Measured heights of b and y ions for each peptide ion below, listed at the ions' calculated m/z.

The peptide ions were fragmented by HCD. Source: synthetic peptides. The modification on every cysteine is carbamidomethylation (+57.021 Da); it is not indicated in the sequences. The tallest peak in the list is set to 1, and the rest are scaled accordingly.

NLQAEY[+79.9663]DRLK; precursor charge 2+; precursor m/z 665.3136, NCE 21
picco 147.11: 0.080 [y(1)] / picco 228.13: 0.300 [b(2)] / picco 356.19: 0.380 [b(3)] / picco 416.30: 0.130 [y(3)] / picco 427.23: 0.170 [b(4)] / picco 531.32: 0.070 [y(4)] / picco 551.75: 1.000 [y(8)^2] / picco 556.27: 0.090 [b(5)] / picco 592.26: 0.030 [b(9)^2] / picco 608.29: 0.300 [y(9)^2] /
picco 774.35: 0.270 [y(5)] / picco 903.40: 0.380 [y(6)] / picco 914.33: 0.110 [b(7)] / picco 974.43: 0.900 [y(7)] / picco 1102.49: 0.250 [y(8)] / picco 1183.51: 0.090 [b(9)]

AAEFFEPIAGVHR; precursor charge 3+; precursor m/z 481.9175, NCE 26
picco 143.08: 0.490 [b(2)] / picco 175.12: 0.070 [y(1)] / picco 234.64: 0.030 [y(4)^2] / picco 270.16: 0.080 [y(5)^2] / picco 272.12: 0.220 [b(3)] / picco 312.18: 0.080 [y(2)] / picco 326.70: 0.010 [y(6)^2] / picco 375.22: 1.000 [y(7)^2] / picco 411.25: 0.030 [y(3)] / picco 419.19: 0.050 [b(4)] /
picco 439.75: 0.130 [y(8)^2] / picco 468.27: 0.280 [y(4)] / picco 513.28: 0.230 [y(9)^2] / picco 539.30: 0.540 [y(5)] / picco 566.26: 0.030 [b(5)] / picco 586.81: 0.290 [y(10)^2] / picco 651.34: 0.210 [y(11)^2] / picco 652.39: 0.090 [y(6)] / picco 686.85: 0.040 [y(12)^2] / picco 695.30: 0.090 [b(6)] /
picco 749.44: 0.830 [y(7)] / picco 792.36: 0.030 [b(7)] / picco 878.48: 0.140 [y(8)] / picco 1025.55: 0.070 [y(9)]

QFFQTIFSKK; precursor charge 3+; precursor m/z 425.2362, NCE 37
picco 147.11: 0.280 [y(1)] / picco 255.16: 0.040 [y(4)^2] / picco 275.21: 0.440 [y(2)] / picco 276.13: 0.480 [b(2)] / picco 362.24: 0.590 [y(3)] / picco 423.20: 0.280 [b(3)] / picco 509.31: 1.000 [y(4)] / picco 551.26: 0.040 [b(4)] / picco 622.39: 0.160 [y(5)] / picco 652.31: 0.030 [b(5)] /
picco 723.44: 0.150 [y(6)] / picco 851.50: 0.030 [y(7)]

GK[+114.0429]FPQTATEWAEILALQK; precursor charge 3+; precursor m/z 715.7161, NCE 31
picco 147.11: 0.190 [y(1)] / picco 275.17: 0.300 [y(2)] / picco 300.17: 0.300 [b(2)] / picco 336.68: 0.030 [b(5)^2] / picco 343.23: 0.020 [y(6)^2] / picco 387.20: 0.040 [b(6)^2] / picco 388.26: 0.340 [y(3)] / picco 422.72: 0.020 [b(7)^2] / picco 443.27: 0.020 [y(8)^2] / picco 447.24: 0.660 [b(3)] /
picco 459.29: 0.860 [y(4)] / picco 473.24: 0.050 [b(8)^2] / picco 536.31: 0.080 [y(9)^2] / picco 544.29: 0.050 [b(4)] / picco 572.38: 0.730 [y(5)] / picco 630.80: 0.070 [b(10)^2] / picco 666.32: 0.100 [b(11)^2] / picco 672.35: 0.190 [b(5)] / picco 685.46: 0.580 [y(6)] / picco 730.84: 0.090 [b(12)^2] /
picco 773.39: 0.160 [b(6)] / picco 787.39: 0.040 [b(13)^2] / picco 814.50: 1.000 [y(7)] / picco 844.43: 0.270 [b(7)] / picco 849.96: 0.160 [y(15)^2] / picco 885.54: 0.960 [y(8)] / picco 923.49: 0.070 [y(16)^2] / picco 945.48: 0.130 [b(8)] / picco 1071.62: 0.540 [y(9)] / picco 1074.52: 0.450 [b(9)] /
picco 1200.66: 0.150 [y(10)] / picco 1260.60: 0.060 [b(10)] / picco 1301.71: 0.150 [y(11)] / picco 1331.64: 0.030 [b(11)] / picco 1372.75: 0.030 [y(12)] / picco 1460.68: 0.050 [b(12)] / picco 1473.79: 0.040 [y(13)]

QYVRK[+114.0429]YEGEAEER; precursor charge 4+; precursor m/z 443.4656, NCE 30
picco 175.12: 0.430 [y(1)] / picco 252.62: 0.070 [y(4)^2] / picco 292.13: 0.030 [b(2)] / picco 304.16: 0.690 [y(2)] / picco 433.20: 1.000 [y(3)] / picco 504.24: 0.960 [y(4)] / picco 541.27: 0.120 [b(7)^2] / picco 547.30: 0.260 [b(4)] / picco 633.28: 0.090 [y(5)] / picco 634.31: 0.030 [b(9)^2] /
picco 690.31: 0.210 [y(6)] / picco 690.83: 0.030 [y(10)^2] / picco 819.35: 0.060 [y(7)]

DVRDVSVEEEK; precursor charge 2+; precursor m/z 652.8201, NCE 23
picco 147.11: 0.080 [y(1)] / picco 215.10: 0.040 [b(2)] / picco 276.16: 0.170 [y(2)] / picco 405.20: 0.060 [y(3)] / picco 486.23: 0.050 [b(4)] / picco 545.77: 0.090 [y(9)^2] / picco 595.31: 1.000 [y(10)^2] / picco 633.31: 0.040 [y(5)] / picco 771.40: 0.060 [b(7)] / picco 819.41: 0.040 [y(7)] /
picco 900.44: 0.080 [b(8)] / picco 934.44: 0.030 [y(8)] / picco 1029.48: 0.190 [b(9)] / picco 1090.54: 0.040 [y(9)] / picco 1158.53: 0.140 [b(10)]

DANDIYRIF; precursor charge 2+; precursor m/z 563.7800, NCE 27
picco 166.09: 0.810 [y(1)] / picco 187.07: 0.250 [b(2)] / picco 279.17: 0.170 [y(2)] / picco 301.11: 0.090 [b(3)] / picco 416.14: 0.300 [b(4)] / picco 424.70: 0.100 [b(7)^2] / picco 435.27: 0.200 [y(3)] / picco 470.75: 0.040 [y(7)^2] / picco 529.23: 0.050 [b(5)] / picco 598.33: 1.000 [y(4)] /
picco 711.42: 0.430 [y(5)] / picco 826.45: 0.450 [y(6)] / picco 848.39: 0.220 [b(7)] / picco 940.49: 0.350 [y(7)]

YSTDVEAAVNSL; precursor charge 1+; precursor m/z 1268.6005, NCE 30
picco 251.10: 0.260 [b(2)] / picco 333.18: 0.170 [y(3)] / picco 467.18: 1.000 [b(4)] / picco 566.25: 0.400 [b(5)] / picco 695.29: 0.310 [b(6)] / picco 766.33: 0.580 [b(7)] / picco 837.36: 0.670 [b(8)] / picco 936.43: 0.170 [b(9)] / picco 1137.51: 0.120 [b(11)]

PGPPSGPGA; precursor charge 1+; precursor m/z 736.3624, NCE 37
picco 155.08: 0.070 [b(2)] / picco 244.13: 0.030 [y(3)] / picco 252.13: 0.050 [b(3)] / picco 301.15: 0.020 [y(4)] / picco 349.19: 0.050 [b(4)] / picco 436.22: 0.060 [b(5)] / picco 485.24: 0.120 [y(6)] / picco 493.24: 0.150 [b(6)] / picco 582.29: 1.000 [y(7)] / picco 590.29: 0.010 [b(7)] /
picco 639.31: 0.150 [y(8)] / picco 647.31: 0.030 [b(8)]

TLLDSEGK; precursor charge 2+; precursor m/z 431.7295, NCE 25
picco 204.13: 0.050 [y(2)] / picco 215.14: 0.290 [b(2)] / picco 324.66: 0.020 [y(6)^2] / picco 328.22: 0.010 [b(3)] / picco 381.21: 0.020 [y(7)^2] / picco 420.21: 0.090 [y(4)] / picco 535.24: 0.190 [y(5)] / picco 648.32: 1.000 [y(6)] / picco 761.40: 0.060 [y(7)]

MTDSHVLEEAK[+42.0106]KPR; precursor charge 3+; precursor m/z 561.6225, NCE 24
picco 175.12: 0.010 [y(1)] / picco 233.10: 0.100 [b(2)] / picco 272.17: 0.050 [y(2)] / picco 321.21: 0.080 [y(5)^2] / picco 348.12: 0.030 [b(3)] / picco 385.73: 0.110 [y(6)^2] / picco 400.27: 0.040 [y(3)] / picco 435.15: 0.010 [b(4)] / picco 450.25: 0.010 [y(7)^2] / picco 506.79: 0.060 [y(8)^2] /
picco 521.73: 0.020 [b(9)^2] / picco 556.33: 0.090 [y(9)^2] / picco 570.37: 0.050 [y(4)] / picco 572.21: 0.010 [b(5)] / picco 624.86: 0.120 [y(10)^2] / picco 641.41: 0.040 [y(5)] / picco 668.37: 0.160 [y(11)^2] / picco 671.28: 0.020 [b(6)] / picco 725.89: 0.820 [y(12)^2] / picco 770.45: 0.040 [y(6)] /
picco 776.41: 1.000 [y(13)^2] / picco 899.49: 0.040 [y(7)] / picco 913.41: 0.050 [b(8)] / picco 1012.58: 0.040 [y(8)] / picco 1042.45: 0.040 [b(9)]

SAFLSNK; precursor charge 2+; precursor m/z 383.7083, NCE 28
picco 147.11: 0.071 [y(1)] / picco 159.08: 0.485 [b(2)] / picco 261.16: 0.252 [y(2)] / picco 304.67: 0.182 [y(5)^2] / picco 306.14: 0.111 [b(3)] / picco 348.19: 0.687 [y(3)] / picco 461.27: 0.575 [y(4)] / picco 608.34: 1.000 [y(5)] / picco 679.38: 0.091 [y(6)]

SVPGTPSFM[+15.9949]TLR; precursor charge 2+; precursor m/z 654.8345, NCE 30
picco 175.12: 0.030 [y(1)] / picco 187.11: 0.070 [b(2)] / picco 389.25: 0.020 [y(3)] / picco 434.22: 0.250 [y(7)^2] / picco 442.23: 0.010 [b(5)] / picco 484.75: 0.120 [y(8)^2] / picco 536.29: 0.020 [y(4)] / picco 561.78: 1.000 [y(10)^2] / picco 683.35: 0.030 [y(5)] / picco 770.39: 0.070 [y(6)] /
picco 867.44: 0.700 [y(7)] / picco 968.49: 0.070 [y(8)] / picco 1025.51: 0.130 [y(9)] / picco 1122.56: 0.180 [y(10)]